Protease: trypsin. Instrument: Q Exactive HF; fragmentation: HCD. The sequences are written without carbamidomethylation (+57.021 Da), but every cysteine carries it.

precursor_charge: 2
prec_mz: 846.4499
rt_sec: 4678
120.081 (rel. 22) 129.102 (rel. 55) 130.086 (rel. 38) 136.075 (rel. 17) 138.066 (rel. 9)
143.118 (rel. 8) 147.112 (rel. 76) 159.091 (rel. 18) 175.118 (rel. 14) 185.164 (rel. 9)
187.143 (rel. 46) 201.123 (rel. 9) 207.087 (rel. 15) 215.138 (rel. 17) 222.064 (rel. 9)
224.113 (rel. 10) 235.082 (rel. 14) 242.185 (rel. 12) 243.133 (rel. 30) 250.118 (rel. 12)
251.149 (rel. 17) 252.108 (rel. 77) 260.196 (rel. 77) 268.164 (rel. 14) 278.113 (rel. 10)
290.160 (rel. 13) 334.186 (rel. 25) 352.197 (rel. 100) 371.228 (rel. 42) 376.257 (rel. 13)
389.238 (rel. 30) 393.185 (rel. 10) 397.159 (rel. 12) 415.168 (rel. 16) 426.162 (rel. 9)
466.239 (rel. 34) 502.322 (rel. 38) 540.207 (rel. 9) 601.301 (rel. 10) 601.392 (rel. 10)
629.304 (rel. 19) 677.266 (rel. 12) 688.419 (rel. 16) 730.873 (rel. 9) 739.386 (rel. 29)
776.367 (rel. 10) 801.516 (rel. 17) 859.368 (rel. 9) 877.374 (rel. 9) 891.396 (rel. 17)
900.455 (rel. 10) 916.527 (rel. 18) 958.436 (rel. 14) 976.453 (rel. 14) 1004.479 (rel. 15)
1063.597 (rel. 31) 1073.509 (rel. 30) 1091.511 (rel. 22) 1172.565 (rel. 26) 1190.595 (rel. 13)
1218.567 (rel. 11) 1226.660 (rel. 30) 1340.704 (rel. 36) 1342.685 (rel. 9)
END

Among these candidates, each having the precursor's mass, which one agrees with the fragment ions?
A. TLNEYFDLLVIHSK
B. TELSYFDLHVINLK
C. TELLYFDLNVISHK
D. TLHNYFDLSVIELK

Candidate D, TLHNYFDLSVIELK. Matched ions (b and y): 3 for A, 2 for B, 1 for C and 19 for D.

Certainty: 0.99
Labelled peaks:
* 120.081 = Imm-F
* 129.102 = y_1-H2O
* 130.086 = y_1-NH3
* 136.075 = Imm-Y
* 147.112 = y_1
* 187.143 = a_2
* 201.123 = int LS
* 215.138 = b_2
* 224.113 = int HN-CO
* 242.185 = y_2-H2O
* 243.133 = int IE
* 250.118 = int NY-CO
* 251.149 = int LH
* 252.108 = int HN
* 260.196 = y_2
* 278.113 = int NY
* 334.186 = b_3-H2O
* 352.197 = b_3
* 371.228 = y_3-H2O
* 389.238 = y_3
* 415.168 = int HNY
* 426.162 = int YFD
* 466.239 = b_4
* 502.322 = y_4
* 540.207 = int NYFD
* 601.392 = y_5
* 629.304 = b_5
* 688.419 = y_6
* 730.873 = y_12-NH3(2+)
* 739.386 = y_12(2+)
* 776.367 = b_6
* 891.396 = b_7
* 916.527 = y_8
* 1004.479 = b_8
* 1063.597 = y_9
* 1073.509 = b_9-H2O
* 1091.511 = b_9
* 1172.565 = b_10-H2O
* 1226.660 = y_10
* 1340.704 = y_11